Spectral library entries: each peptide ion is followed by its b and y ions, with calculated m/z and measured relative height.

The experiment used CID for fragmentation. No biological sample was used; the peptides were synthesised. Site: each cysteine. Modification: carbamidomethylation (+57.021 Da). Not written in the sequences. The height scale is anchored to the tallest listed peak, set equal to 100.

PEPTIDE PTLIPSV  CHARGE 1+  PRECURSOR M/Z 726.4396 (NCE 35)
302.171:39 y3
312.192:41 b3
415.255:7 y4
425.276:100 b4
522.329:6 b5
609.361:14 b6

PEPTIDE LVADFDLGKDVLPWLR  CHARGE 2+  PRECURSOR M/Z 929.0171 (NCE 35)
284.197:3 b3
288.203:1 y2
399.224:4 b4
474.282:4 y3
513.808:4 y8++
542.319:2 y9++
546.292:3 b5
571.335:100 y4
598.861:12 y10++
643.853:5 b12++
656.375:5 y11++
661.319:14 b6
684.419:37 y5
692.380:1 b13++
729.909:65 y12++
774.403:9 b7
783.488:45 y6
785.419:4 b14++
787.422:22 y13++
822.941:71 y14++
831.425:5 b8
872.475:15 y15++
898.515:70 y7
959.520:4 b9
1026.609:22 y8
1074.547:31 b10
1083.631:75 y9
1173.615:18 b11
1196.715:48 y10
1286.699:41 b12
1311.742:26 y11
1383.752:2 b13
1458.810:9 y12
1569.831:2 b14
1573.837:5 y13
1644.874:7 y14
1682.915:7 b15

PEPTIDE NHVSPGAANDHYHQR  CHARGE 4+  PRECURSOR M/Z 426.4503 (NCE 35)
219.608:1 b4++
247.458:1 y5+++
252.109:6 b2
268.135:3 b5++
296.646:14 b6++
302.154:2 y4++
303.178:2 y2
323.814:8 y7+++
332.164:25 b7++
347.493:31 y8+++
351.178:5 b3
367.683:18 b8++
370.683:7 y5++
371.172:38 y9+++
438.210:27 b4
440.236:6 y3
451.541:3 y12+++
467.541:2 b13+++
484.564:2 y13+++
485.218:46 y7++
520.736:100 y8++
530.250:1 y14+++
556.255:58 y9++
584.766:79 y10++
592.284:27 b6
603.300:3 y4
633.292:9 y11++
663.321:16 b7

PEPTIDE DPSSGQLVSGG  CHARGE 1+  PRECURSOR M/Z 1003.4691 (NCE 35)
572.231:9 b6
617.325:2 y7
685.315:23 b7
704.357:4 y8
784.384:100 b8
791.389:5 y9
871.416:36 b9
888.442:3 y10
928.437:15 b10

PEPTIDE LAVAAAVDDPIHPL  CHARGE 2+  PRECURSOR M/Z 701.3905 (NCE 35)
229.155:9 y2
284.197:6 b3
355.234:8 b4
366.214:11 y3
426.271:23 b5
453.240:2 y8++
479.298:3 y4
497.308:54 b6
524.277:1 y10++
559.796:3 y11++
576.350:77 y5
587.317:4 b12++
596.377:60 b7
609.330:23 y12++
635.843:16 b13++
644.848:14 y13++
691.377:27 y6
711.404:10 b8
806.404:100 y7
826.430:64 b9
905.473:74 y8
923.483:1 b10
976.510:69 y9
1036.567:17 b11
1047.547:31 y10
1118.584:16 y11
1173.626:30 b12
1217.652:1 y12

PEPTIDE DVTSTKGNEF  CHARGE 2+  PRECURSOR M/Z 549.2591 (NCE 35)
166.086:10 y1
215.103:25 b2
295.129:3 y2
316.150:14 b3
391.688:5 y7++
402.198:4 b8++
403.182:4 b4
442.211:50 y8++
466.720:34 b9++
491.746:1 y9++
504.230:6 b5
594.288:8 y5
632.325:10 b6
689.346:1 b7
695.336:14 y6
782.368:30 y7
803.389:8 b8
883.416:100 y8
932.432:54 b9

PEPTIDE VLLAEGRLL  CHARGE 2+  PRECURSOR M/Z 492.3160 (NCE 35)
213.160:49 b2
245.186:7 y2
326.244:32 b3
370.227:8 b7++
386.240:39 y7++
397.281:23 b4
401.287:3 y3
426.769:40 b8++
442.782:4 y8++
458.309:45 y4
526.324:21 b5
583.345:1 b6
587.351:46 y5
658.388:69 y6
739.446:11 b7
771.472:100 y7
852.530:14 b8
884.556:3 y8

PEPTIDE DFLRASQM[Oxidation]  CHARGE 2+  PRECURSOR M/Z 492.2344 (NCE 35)
166.053:72 y1
263.103:67 b2
266.648:8 b4++
294.112:19 y2
345.682:6 b6++
361.187:31 y6++
376.187:19 b3
381.144:14 y3
409.711:64 b7++
434.721:11 y7++
452.181:33 y4
532.288:22 b4
603.325:22 b5
608.282:31 y5
690.357:58 b6
721.366:33 y6
818.416:100 b7

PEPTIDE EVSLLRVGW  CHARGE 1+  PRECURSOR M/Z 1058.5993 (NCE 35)
429.234:2 b4
517.288:5 y4
542.318:7 b5
630.372:7 y5
698.420:45 b6
743.456:15 y6
797.488:11 b7
830.488:9 y7
854.509:38 b8
929.557:100 y8

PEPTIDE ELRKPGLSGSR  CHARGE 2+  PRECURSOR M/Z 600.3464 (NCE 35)
399.235:5 b3
406.204:1 y4
479.283:3 y9++
513.291:1 b10++
519.289:2 y5
527.330:9 b4
535.825:100 y10++
576.310:5 y6
673.363:19 y7
794.488:1 b7
801.458:12 y8
1025.574:3 b10
1070.643:1 y10

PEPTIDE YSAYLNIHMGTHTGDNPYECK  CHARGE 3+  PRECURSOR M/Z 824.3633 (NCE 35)
251.103:4 b2
300.128:1 y4++
307.143:7 y2
322.140:5 b3
348.655:2 y5++
405.676:1 y6++
436.186:4 y3
463.190:2 y7++
485.203:4 b4
491.700:1 y8++
542.224:4 y9++
547.260:4 b9++
575.771:3 b10++
598.287:4 b5
599.249:8 y4
610.754:7 y10++
626.295:3 b11++
661.278:4 y11++
689.788:10 y12++
694.824:8 b12++
696.302:19 y5
712.330:9 b6
745.348:12 b13++
755.308:22 y13++
773.859:12 b14++
810.345:21 y6
831.372:1 b15++
880.380:29 y15++
888.394:8 b16++
925.372:5 y7
937.401:80 y16++
962.473:9 b8
982.393:16 y8
993.943:100 y17++
1018.452:7 b18++
1075.475:34 y18++
1083.441:46 y9
1093.514:8 b9
1110.994:73 y19++
1150.535:4 b10
1154.510:26 y20++
1162.989:6 b20++
1220.500:4 y10
1251.583:4 b11
1321.548:1 y11
1378.569:5 y12
1388.642:2 b12
1509.610:2 y13